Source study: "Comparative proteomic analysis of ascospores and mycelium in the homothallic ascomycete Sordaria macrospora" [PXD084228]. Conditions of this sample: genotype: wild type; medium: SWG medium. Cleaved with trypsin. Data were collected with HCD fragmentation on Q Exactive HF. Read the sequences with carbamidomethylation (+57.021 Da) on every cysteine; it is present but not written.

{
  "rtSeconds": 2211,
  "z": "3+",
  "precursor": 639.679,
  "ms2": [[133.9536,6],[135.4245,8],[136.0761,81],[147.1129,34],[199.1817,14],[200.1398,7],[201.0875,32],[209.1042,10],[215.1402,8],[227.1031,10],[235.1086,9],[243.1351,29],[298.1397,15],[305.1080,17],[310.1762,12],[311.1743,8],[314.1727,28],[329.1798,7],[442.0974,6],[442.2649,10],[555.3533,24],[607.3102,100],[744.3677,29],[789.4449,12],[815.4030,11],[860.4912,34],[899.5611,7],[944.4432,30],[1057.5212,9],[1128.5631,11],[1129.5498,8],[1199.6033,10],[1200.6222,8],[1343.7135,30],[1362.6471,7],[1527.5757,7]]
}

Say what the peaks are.
136.0761 [immonium Y] | 147.1129 [y1+] | 200.1398 [b2+] | 201.0875 [int AE] | 209.1042 [int AH] | 215.1402 [int EL-CO] | 227.1031 [int PE] | 235.1086 [int YA] | 243.1351 [int EL] | 298.1397 [int PEA] | 310.1762 [y2+] | 311.1743 [b3-H2O+] | 314.1727 [int AEL] | 329.1798 [b3+] | 442.2649 [b4+] | 555.3533 [b5+] | 607.3102 [y5+] | 744.3677 [y6+] | 789.4449 [b7+] | 815.4030 [y7+] | 860.4912 [b8+] | 944.4432 [y8+] | 1057.5212 [y9+] | 1128.5631 [y10+] | 1199.6033 [y11+] | 1362.6471 [y12+]

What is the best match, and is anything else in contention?
1. KAELIYAALEAHPEAYK (confidence 0.99)